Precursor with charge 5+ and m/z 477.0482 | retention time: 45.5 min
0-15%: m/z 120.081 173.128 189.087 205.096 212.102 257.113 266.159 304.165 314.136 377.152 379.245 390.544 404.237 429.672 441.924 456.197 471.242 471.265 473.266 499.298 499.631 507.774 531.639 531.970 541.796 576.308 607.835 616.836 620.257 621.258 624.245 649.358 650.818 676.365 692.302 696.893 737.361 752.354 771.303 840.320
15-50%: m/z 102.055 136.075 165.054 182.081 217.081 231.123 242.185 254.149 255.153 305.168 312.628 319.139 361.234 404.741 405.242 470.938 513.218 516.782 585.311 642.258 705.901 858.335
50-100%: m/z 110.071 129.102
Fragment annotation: y1 +Y 182.08 | y2 +H 319.14 | y3 +H 456.20 | y4 +G 513.22 | y4++ 257.11 | y5 +E 642.26 | y6 +E 771.30 | y7 +S 858.34 | y7++ 429.67 | b2 +LK 242.19 | b3 +H 379.25 | b11+++ 441.92 | b12++ +S 705.90 | b12+++ 470.94 | y5-H2O 624.25 | y5-H2O++ 312.63 | y6-H2O++ 377.15 | y7-H2O 840.32 | b3-H2O 361.23 | b12-H2O++ 696.89 | imm(E) 102.06 | imm(H) 110.07 | imm(Y) 136.08
Candidate: LKHPNIVRLHDSISEEGHHY
Estimated probability: 99%
Other candidates: none close
Modified residues: none
Molecular formula: C105H161N33O31
Theoretical neutral mass: 2380.2036 Da
Matched intensity: 44%
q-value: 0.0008
Protein: Calcium/calmodulin-dependent protein kinase type II subunit alpha (CAMK2A, Q9UQM7)
Residues: 67-86

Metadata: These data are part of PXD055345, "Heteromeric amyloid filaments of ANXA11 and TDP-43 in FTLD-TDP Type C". The analysed material came from Homo sapiens. Conditions of this sample: material: prefrontal cortex, sarkosyl-insoluble filament extract; clinical group: FTLD-TDP type C; extract: sarkosyl-insoluble, chymotrypsin digest; fraction: 1. The digestion used chymotrypsin. MS/MS on Q Exactive Plus, fragmentation by HCD.